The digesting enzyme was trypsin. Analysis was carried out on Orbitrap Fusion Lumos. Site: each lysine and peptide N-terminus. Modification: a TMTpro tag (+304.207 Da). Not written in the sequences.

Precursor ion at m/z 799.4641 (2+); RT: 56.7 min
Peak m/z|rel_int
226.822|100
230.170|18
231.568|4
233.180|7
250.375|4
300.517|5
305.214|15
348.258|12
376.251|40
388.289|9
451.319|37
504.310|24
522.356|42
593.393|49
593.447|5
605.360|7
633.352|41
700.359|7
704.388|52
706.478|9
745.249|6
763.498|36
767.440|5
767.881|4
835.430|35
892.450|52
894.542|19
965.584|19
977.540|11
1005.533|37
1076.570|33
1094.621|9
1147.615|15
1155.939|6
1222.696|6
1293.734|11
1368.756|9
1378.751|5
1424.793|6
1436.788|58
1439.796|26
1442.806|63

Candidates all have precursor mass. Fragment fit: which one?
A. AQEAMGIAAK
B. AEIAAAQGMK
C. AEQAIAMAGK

The answer is A. b and y ions matched in the spectrum: 17 for A, 5 for B and 8 for C.

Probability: 99%
Fragment matches: 451.32 y1, 522.36 y2, 593.39 y3, 706.48 y4, 763.50 y5, 894.54 y6, 965.58 y7, 1094.62 y8, 376.25 b1, 504.31 b2, 633.35 b3, 704.39 b4, 835.43 b5, 892.45 b6, 1005.53 b7, 1076.57 b8, 1147.62 b9, 348.26 a1, 605.36 a3, 977.54 a7, 305.21 whole tag